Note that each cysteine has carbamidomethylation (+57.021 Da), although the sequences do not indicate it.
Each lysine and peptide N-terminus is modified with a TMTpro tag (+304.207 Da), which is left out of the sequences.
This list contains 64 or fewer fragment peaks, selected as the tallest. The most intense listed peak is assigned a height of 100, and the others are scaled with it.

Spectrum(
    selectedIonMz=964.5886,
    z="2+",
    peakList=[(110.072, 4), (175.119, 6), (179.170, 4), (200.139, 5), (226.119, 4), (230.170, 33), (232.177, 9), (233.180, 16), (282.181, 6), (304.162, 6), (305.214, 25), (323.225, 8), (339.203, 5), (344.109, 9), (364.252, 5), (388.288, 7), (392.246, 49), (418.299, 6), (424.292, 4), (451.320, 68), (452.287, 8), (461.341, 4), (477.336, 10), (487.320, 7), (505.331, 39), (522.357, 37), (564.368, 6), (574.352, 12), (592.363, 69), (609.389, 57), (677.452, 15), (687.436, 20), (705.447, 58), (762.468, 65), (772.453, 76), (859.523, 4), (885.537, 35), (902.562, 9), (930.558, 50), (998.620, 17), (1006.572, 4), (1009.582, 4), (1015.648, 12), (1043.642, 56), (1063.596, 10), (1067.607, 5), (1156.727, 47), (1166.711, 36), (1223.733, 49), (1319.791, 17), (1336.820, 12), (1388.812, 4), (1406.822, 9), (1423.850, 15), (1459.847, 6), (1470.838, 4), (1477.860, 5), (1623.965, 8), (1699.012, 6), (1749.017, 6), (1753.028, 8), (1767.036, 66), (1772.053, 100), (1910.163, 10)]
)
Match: SLSLGPALIYSAK - confident, 99%
Modified residues: only the fixed ones; Chemical formula: C77[13C]14H152N16[15N]4O24; Calculated monoisotopic mass: 1927.1639 Da; Mass error: -0.7 ppm; From protein: Succinate dehydrogenase cytochrome b560 subunit, mitochondrial (SDHC, A0A9F2RB76); Organism: Python bivittatus; Observed mass: 1927.163 Da; Residues whose order the peaks leave open: none
Ions assigned:
ion	m/z
y1	451.320
y2	522.357
y3	609.389
y4	772.453
y5	885.537
y6	998.620
y8	1166.711
y9	1223.733
y10	1336.820
y11	1423.850
b1	392.246
b2	505.331
b3	592.363
b4	705.447
b5	762.468
b6	859.523
b7	930.558
b8	1043.642
b9	1156.727
b10	1319.791
b11	1406.822
b12	1477.860
b2-H2O	487.320
b3-H2O	574.352
b4-H2O	687.436
b11-H2O	1388.812
b12-H2O	1459.847
a1	364.252
a2	477.336
a3	564.368
a4	677.452
a7	902.562
a8	1015.648
internal-GPA	226.119
internal-PAL	282.181
internal-LGPA	339.203
whole tag	305.214

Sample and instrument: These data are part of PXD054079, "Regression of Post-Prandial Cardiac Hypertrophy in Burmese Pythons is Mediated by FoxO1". Sample organism: Python bivittatus. Sample details: material: heart ventricle tissue; mixed: pooled feeding timepoints (TMT multiplex). enzyme=trypsin. Tandem mass spectra were obtained on Q Exactive HF-X. Fragment m/z values are singly charged equivalents where a charge could be assigned, and as recorded otherwise.